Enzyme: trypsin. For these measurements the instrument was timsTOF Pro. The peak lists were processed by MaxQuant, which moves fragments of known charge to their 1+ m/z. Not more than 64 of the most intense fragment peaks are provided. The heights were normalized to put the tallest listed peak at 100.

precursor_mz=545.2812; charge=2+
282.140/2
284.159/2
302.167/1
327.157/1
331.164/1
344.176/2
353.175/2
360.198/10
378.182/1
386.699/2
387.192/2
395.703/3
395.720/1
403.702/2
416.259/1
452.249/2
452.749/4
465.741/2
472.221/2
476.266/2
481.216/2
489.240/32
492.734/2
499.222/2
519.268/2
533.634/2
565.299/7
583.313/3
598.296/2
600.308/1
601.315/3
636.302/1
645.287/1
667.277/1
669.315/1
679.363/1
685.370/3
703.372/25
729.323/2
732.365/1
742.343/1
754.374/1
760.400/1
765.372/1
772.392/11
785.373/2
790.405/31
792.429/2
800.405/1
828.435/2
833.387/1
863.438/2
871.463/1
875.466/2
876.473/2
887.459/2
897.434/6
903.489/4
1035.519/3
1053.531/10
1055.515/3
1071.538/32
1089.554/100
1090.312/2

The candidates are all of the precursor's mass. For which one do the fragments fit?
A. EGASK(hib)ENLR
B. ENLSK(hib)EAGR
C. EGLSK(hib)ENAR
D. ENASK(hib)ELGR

EGLSK(hib)ENAR (C).

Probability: 90%
Fragment annotation: b3-H2O (282.14), y3 (360.20), y6-H2O++ (386.70), b4 (387.19), y6++ (395.70), y7++ (452.25), y4-NH3 (472.22), y4 (489.24), b5-H2O (583.31), b5 (601.32), y5-H2O (685.37), y5 (703.37), y6-H2O (772.39), y6 (790.41), b8-H2O (897.43), y7 (903.49), p (1089.55)